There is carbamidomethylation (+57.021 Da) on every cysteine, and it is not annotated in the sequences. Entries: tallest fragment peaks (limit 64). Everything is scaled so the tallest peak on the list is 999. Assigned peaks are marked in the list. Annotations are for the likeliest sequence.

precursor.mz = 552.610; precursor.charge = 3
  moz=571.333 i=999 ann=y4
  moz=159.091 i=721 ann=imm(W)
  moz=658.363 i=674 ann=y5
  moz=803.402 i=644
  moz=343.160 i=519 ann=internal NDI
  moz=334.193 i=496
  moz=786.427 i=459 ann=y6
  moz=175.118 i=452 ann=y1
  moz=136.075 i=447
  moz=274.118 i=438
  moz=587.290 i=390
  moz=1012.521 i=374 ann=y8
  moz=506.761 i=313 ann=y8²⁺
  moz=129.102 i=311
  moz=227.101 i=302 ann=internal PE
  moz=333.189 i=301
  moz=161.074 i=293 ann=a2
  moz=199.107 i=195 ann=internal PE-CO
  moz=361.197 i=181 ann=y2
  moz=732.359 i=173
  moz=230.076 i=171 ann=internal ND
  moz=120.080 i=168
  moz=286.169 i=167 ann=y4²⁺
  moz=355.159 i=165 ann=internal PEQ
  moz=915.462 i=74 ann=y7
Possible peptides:
1. GMNDILPEQSPLWR (99%)
Theoretical neutral mass: 1654.8137 Da; Matched intensity: 64%; Bond coverage: 7 of 13; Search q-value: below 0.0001

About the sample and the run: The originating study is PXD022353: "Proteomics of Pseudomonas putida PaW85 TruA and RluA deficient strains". The sample comes from Pseudomonas putida KT2440. Sample details: strain: PaW85 (KT2440 isogenic); material: whole cells; genotype: rluA deletion; medium: M9 glucose + casamino acids; time: mid-log phase. Digested with trypsin. Mass spectrometer: LTQ Orbitrap XL.